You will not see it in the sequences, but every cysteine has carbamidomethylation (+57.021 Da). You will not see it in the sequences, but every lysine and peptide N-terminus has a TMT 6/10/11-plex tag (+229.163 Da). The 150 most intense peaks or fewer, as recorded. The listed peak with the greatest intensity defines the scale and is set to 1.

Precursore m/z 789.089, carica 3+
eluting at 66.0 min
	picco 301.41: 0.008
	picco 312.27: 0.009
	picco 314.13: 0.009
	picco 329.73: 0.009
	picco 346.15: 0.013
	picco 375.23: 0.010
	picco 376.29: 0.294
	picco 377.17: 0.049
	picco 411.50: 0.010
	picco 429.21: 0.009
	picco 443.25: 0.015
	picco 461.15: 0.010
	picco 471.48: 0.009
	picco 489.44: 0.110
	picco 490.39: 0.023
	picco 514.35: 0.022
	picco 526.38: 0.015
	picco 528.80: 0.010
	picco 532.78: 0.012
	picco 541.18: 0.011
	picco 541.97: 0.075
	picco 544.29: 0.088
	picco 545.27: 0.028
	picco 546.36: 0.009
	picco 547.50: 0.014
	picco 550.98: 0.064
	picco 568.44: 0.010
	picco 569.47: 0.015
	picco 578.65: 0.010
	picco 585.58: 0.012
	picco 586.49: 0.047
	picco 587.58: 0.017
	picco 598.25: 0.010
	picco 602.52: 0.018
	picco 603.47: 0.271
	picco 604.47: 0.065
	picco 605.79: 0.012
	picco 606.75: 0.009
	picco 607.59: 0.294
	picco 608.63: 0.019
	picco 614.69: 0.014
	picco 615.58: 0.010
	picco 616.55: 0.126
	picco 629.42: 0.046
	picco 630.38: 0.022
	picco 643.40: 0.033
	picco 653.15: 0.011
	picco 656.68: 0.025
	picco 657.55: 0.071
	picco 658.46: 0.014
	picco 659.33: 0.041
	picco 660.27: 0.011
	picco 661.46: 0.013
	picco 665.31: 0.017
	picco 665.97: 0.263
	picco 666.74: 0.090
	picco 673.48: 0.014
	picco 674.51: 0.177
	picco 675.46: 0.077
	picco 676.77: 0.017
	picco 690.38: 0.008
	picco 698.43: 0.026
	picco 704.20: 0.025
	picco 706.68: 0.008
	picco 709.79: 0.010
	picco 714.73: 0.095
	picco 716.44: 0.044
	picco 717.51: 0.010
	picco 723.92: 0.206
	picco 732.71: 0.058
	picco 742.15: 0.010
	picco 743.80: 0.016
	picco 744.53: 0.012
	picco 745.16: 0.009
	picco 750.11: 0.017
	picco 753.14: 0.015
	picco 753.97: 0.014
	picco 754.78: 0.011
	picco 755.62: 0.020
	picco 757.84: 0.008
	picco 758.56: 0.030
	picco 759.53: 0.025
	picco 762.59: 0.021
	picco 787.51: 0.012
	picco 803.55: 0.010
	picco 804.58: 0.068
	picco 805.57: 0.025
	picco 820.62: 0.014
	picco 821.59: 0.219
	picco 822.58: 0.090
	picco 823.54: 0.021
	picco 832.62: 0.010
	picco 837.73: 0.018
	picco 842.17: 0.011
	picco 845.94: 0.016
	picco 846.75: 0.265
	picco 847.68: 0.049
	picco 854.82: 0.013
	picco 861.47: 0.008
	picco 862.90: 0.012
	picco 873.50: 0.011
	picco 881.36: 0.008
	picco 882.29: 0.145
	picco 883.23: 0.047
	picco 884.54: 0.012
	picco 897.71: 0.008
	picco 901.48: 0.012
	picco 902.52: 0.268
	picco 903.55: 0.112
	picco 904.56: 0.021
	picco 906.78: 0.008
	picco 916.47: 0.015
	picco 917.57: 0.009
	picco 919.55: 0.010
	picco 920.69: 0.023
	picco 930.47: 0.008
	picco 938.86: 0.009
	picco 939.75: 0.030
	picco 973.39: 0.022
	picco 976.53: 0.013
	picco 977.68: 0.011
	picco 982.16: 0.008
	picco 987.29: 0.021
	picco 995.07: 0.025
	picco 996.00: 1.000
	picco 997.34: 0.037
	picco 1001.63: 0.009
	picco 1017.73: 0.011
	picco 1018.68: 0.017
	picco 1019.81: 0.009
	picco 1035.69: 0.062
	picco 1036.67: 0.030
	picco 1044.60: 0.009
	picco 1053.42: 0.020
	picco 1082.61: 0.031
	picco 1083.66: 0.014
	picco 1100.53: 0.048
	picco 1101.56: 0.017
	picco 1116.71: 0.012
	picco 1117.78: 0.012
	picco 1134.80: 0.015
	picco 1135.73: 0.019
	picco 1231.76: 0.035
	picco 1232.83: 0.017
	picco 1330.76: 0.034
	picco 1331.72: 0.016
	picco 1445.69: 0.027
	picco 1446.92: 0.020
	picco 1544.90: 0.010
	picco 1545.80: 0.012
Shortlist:
1. AAAADSADPTMVDVFANIK (prob. 0.99)
Bonds covered: 13 of 18
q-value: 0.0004
Source protein: Spondin domain-containing protein (PECAL_3P27620, A0A8J2SRF1)
Location: 559-577
Measured neutral mass: 2364.245 Da
Order not shown by the fragments: A1-A4, A7-D8, P9-T10
Labelled peaks:
y1	376.29
b11-H2O++	607.59
y3	603.47
b8	902.52
b15++	846.75
b12++	665.97
y5	821.59
y4	674.51
b16++	882.29
b11++	616.55
b8 M+1	903.55
y2	489.44
y5 M+1	822.58
y4 M+1	675.46
b10-H2O++	541.97
y5-NH3	804.58
y3 M+1	604.47
b10++	550.98
y7	1035.69
y11++	732.71
y1 M+1	377.17
b10	1100.53
y3-NH3	586.49
b5	629.42
b6	716.44
b11	1231.76
b12	1330.76
b10-H2O	1082.61
y7 M+1	1036.67
b13	1445.69
b6-H2O	698.43
y5-NH3 M+1	805.57
y6	920.69
y2 M+1	490.39
b5 M+1	630.38
b4	514.35
y3-NH3 M+1	587.58
b11 M+1	1232.83
b10 M+1	1101.56
b12 M+1	1331.72
b10-H2O M+1	1083.66
b6 M+1	717.51

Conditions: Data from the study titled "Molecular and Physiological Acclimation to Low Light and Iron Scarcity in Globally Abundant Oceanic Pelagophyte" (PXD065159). In terms of species, the sample is from Pelagomonas calceolata. Conditions of this sample: strain: CCMP1756; material: cells; medium: Aquil synthetic seawater; mixed conditions: iron replete, deplete and resupply at high and low light, day and night, plus pooled reference; fraction: 9. Enzyme used for proteolysis: trypsin. Instrument used: LTQ Orbitrap Velos. Fragmentation used: CID. The fragment scans are low resolution (about ±0.5 m/z).